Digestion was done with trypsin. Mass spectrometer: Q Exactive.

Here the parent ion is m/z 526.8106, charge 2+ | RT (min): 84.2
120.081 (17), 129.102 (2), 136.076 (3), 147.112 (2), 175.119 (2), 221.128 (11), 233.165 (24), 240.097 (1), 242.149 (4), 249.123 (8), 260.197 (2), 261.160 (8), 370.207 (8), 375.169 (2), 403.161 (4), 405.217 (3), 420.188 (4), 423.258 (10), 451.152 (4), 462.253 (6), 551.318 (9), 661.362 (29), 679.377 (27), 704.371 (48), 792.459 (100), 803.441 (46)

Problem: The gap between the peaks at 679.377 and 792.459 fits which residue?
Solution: The observed gap, 113.082, agrees with the residue mass of leucine or isoleucine (L/I), 113.084.

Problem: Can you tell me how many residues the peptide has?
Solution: A total of 8 residues.

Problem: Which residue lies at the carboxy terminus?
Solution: Lysine (K)

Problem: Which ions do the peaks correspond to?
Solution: 147.112 y1 +K, 260.197 y2 +L, 423.258 y3 +Y, 551.318 y4 +Q, 679.377 y5 +Q, 792.459 y6 +I, 261.160 b2 +FL, 129.102 y1-H2O, 233.165 a2, 242.149 internal-IQ, 370.207 internal-IQQ, 420.188 internal-QQY, 120.081 immonium F, 136.076 immonium Y

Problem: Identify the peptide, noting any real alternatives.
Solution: FLIQQYLK - 0.99

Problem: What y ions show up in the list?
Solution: y1, y2, y3, y4, y5 and y6.

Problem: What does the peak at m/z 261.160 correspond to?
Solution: m/z 261.160 is assigned as b2, that is, the first 2 residues (FL), charge 1+.

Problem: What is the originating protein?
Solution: ATP-dependent DNA helicase Q1 (RECQL, P46063), residues 549 to 556.

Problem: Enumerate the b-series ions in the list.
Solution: b2.